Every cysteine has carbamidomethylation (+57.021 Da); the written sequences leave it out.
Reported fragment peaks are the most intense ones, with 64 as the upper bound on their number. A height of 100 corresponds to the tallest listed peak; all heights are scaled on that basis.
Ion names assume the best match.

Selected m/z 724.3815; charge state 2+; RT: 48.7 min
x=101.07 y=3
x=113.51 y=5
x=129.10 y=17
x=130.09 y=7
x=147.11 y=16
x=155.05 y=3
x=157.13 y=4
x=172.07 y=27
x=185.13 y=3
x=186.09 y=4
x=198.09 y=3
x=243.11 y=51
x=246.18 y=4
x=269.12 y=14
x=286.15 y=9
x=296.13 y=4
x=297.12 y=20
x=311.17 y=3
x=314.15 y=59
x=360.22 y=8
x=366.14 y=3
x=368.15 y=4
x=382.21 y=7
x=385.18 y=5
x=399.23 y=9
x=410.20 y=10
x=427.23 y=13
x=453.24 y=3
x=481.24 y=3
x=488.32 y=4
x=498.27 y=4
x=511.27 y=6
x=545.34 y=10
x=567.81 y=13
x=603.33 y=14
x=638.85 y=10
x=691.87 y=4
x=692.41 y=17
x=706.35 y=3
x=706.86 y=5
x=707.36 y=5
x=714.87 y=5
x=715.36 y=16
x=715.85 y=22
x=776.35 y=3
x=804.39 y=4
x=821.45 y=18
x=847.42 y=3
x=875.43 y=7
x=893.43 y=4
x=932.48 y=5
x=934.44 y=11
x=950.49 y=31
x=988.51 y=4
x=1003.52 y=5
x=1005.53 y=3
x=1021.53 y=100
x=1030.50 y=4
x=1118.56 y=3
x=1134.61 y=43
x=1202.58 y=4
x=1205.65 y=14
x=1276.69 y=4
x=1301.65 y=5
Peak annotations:
mz,ion
147.11,y_1
246.18,y_2
360.22,y_3
488.32,y_4
545.34,y_5
692.41,y_6
821.45,y_7
950.49,y_8
1021.53,y_9
511.27,y_9++
1134.61,y_10
567.81,y_10++
1205.65,y_11
603.33,y_11++
1276.69,y_12
638.85,y_12++
172.07,b_2
243.11,b_3
314.15,b_4
427.23,b_5
498.27,b_6
1202.58,b_12
1301.65,b_13
129.10,y_1-H2O
130.09,y_1-NH3
932.48,y_8-H2O
1003.52,y_9-H2O
155.05,b_2-NH3
296.13,b_4-H2O
297.12,b_4-NH3
410.20,b_5-NH3
481.24,b_6-NH3
286.15,a_4
399.23,a_5
157.13,internal AI-CO
185.13,internal AI
186.09,internal NA
Match: GNAAIAEEFGKNVK (prob. 0.99)
Modified residues: none
Error: +1.2 ppm
Share of listed intensity explained: 79%
Cleavages seen: 12 of 13
Precursor neutral mass: 1446.748 Da
Order not fixed by the main ion series: G1-N2

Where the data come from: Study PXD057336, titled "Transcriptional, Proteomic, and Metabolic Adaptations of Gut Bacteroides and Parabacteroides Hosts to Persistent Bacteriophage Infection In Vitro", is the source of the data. Digestion enzyme: trypsin. Setup: Orbitrap Exploris 480, HCD.